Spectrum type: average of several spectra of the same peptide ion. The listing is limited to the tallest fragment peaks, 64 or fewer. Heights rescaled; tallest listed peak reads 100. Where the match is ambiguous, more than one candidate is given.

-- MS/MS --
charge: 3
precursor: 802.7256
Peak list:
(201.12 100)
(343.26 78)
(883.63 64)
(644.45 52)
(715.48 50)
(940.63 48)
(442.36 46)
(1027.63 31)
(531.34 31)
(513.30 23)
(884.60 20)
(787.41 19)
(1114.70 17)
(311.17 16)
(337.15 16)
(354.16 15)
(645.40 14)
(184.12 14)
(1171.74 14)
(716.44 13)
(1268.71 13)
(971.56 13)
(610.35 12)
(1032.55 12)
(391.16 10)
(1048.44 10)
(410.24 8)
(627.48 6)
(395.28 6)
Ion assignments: a2 = 201.12, y3 = 343.26, y9 2+ = 442.36, y5-H2O = 513.30, y5 = 531.34, b6 = 610.35, y6-NH3 = 627.48, y6 = 644.45, y6 isotope = 645.40, y7 = 715.48, y7 isotope = 716.44, y9 = 883.63, y9 isotope = 884.60, y10 = 940.63, b9 = 971.56, y11 = 1027.63, y12 = 1114.70, y13 = 1171.74, y14 = 1268.71
Peptide call: DLPNGLM(+15.99)TIS(+79.97)PGSSGPAALSTPVK (prob. 95%)
Calculated monoisotopic mass: 2405.1549 Da | Residues the ladder does not order: D1-L6, M7-I9, P16-A17, S20-T21, P22-K24

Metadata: The origin of the sample is Zea mays. Precursor fragmentation: HCD. The fragment scans are low resolution (about ±0.5 m/z).